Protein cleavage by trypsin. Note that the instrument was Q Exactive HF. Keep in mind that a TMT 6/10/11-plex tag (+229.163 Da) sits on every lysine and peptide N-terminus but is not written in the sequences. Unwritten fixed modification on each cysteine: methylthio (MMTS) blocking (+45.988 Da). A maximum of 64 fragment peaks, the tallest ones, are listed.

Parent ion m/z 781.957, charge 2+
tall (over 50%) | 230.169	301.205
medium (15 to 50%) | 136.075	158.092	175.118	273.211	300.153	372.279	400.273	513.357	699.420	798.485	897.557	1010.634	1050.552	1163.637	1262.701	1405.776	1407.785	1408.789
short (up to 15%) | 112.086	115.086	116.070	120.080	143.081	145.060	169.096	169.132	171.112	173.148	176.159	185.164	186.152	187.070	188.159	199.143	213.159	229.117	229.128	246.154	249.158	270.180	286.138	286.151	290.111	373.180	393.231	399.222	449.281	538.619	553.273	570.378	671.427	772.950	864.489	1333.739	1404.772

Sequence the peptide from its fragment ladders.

Taking the precursor at m/z 781.957 with its charge of 2+, we get a neutral mass of 1561.899 Da.

y series, read from the C-terminus, starting from water plus a proton (19.018):
y1 175.118: +156.100 = R
y2 246.154: +71.036 = A
y? 553.273: +307.119 = a gap of unknown composition
y? 864.489: +311.216 = a gap of unknown composition
y? 1050.552: +186.063 = a mass that would fit W, or A + D, or E + G
y? 1163.637: +113.085 = L/I
y? 1262.701: +99.064 = V
From the last y ion up to MH+: 300.21 = A with the terminal +229.16

From the N-terminus, the b series, with one proton (1.007) as its origin:
b1 301.205: +300.198 = A with the terminal +229.16
b2 400.273: +99.068 = V
b3 513.357: +113.084 = L/I
b4 570.378: +57.021 = G
b5 699.420: +129.042 = E
b6 798.485: +99.065 = V
b7 897.557: +99.072 = V
b8 1010.634: +113.077 = L/I

Reading, N- to C-terminus: AVLGEVVL(307.119 Da)AR (unresolved stretches are given as masses). L = Leu or Ile.

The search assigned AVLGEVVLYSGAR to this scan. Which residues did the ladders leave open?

307.119 = YSG (calculated 307.117)
Total: 1561.903 Da calculated, 1561.899 Da from the precursor.

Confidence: high, 99%
Peak labels: imm R-NH3 = 112.09; imm Y = 136.08; internal SG = 145.06; y1-NH3 = 158.09; internal LG = 171.11; y1 = 175.12; internal VL-CO = 185.16; internal GE = 187.07; internal VV = 199.14; internal VL = 213.16; internal EV = 229.12; y2-NH3 = 229.13; cleaved tag = 230.17; y2 = 246.15; internal VLG = 270.18; a1 = 273.21; internal GEV = 286.14; y3-NH3 = 286.15; internal LGE = 300.15; b1 = 301.21; a2 = 372.28; y4-NH3 = 373.18; internal VLGE = 399.22; b2 = 400.27; b3 = 513.36; y5 = 553.27; b4 = 570.38; a5 = 671.43; b5 = 699.42; prec-H2O 2+ = 772.95; b6 = 798.49; y8 = 864.49; b7 = 897.56; b8 = 1010.63; y10 = 1050.55; y11 = 1163.64; y12 = 1262.70